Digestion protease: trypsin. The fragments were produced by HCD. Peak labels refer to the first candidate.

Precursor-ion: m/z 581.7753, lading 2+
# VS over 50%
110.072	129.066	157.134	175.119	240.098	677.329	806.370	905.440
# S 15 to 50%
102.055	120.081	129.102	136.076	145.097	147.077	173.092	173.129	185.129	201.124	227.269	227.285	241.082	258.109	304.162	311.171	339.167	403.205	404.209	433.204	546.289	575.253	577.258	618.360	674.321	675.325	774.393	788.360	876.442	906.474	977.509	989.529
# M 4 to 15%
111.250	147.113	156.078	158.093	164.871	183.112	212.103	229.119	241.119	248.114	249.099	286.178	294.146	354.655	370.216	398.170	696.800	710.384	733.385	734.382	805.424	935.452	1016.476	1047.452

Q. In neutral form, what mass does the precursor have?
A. Taking the proton mass 1.00728 off the m/z and then multiplying by 2 gives 1161.536 Da.

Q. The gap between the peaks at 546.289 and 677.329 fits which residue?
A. The observed gap, 131.040, agrees with the residue mass of methionine (M), 131.040.

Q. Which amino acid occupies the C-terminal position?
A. Arginine (R)

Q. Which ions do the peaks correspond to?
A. y1 175.119; y2 304.162; y3 433.204; y4 546.289; y5 677.329; y5++ 339.167; y6 806.370; y7 905.440; b2 258.109; y1-NH3 158.093; y6-H2O 788.360; y8-NH3 1016.476; b2-H2O 240.098; b2-NH3 241.082; a1 102.055

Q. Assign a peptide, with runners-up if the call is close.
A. EQVEMIEER
How sure: 0.99
Close rivals: -

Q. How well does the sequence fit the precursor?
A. Theoretical m/z = 581.7741, thus error = +2.1 ppm.

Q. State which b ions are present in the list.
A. b2.